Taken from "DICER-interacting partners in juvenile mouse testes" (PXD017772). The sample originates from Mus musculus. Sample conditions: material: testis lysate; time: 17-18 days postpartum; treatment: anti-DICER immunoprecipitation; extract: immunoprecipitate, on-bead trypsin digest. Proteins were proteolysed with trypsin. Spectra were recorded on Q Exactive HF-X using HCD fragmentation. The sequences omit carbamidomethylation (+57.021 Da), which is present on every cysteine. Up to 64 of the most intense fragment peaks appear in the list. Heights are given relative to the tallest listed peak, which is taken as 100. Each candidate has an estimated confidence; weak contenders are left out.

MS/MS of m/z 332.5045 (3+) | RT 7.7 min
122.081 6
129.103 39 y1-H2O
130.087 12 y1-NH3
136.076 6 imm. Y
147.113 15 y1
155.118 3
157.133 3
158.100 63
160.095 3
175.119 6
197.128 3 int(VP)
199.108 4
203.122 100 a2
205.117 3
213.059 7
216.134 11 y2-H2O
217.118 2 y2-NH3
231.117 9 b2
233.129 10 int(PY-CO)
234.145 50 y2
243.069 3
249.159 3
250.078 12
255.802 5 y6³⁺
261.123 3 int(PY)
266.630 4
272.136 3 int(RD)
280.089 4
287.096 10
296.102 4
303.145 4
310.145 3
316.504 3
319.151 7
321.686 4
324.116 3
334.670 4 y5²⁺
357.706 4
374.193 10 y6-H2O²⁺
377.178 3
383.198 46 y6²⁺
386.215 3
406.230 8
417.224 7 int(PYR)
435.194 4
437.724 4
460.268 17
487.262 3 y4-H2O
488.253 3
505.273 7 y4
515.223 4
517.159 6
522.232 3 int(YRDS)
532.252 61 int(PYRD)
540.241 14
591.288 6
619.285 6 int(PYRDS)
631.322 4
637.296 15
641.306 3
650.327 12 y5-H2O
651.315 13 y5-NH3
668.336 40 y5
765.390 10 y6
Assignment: MVPYRDSK [99%]
Molecular formula: C43H70N12O13S; Order not shown by the fragments: M1-V2, R5-D6